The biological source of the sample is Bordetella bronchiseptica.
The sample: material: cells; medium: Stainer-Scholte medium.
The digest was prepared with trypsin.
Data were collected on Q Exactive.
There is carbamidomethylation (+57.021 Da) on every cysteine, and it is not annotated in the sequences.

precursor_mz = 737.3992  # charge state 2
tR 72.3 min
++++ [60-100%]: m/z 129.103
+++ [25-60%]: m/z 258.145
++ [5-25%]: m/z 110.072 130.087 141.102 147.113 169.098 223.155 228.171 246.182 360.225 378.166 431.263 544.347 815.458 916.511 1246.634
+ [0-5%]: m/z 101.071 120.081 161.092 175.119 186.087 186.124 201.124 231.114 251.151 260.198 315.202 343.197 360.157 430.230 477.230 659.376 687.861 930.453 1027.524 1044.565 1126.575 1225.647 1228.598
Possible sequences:
1. VKSDQTGVDIANVK (prob. 99%)
Error: +0.3 ppm | Bond coverage: 12 of 13 | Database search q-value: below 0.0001
Matched peaks:
101.071  imm. Q
129.103  y1-H2O
130.087  y1-NH3
147.113  y1
228.171  b2
246.182  y2
258.145  int TGV
315.202  b3
343.197  y3-NH3
360.225  y3
430.230  b4
431.263  y4
544.347  y5
659.376  y6
687.861  y13(2+)
815.458  y8
916.511  y9
930.453  b9
1027.524  y10-NH3
1044.565  y10
1228.598  b12
1246.634  y12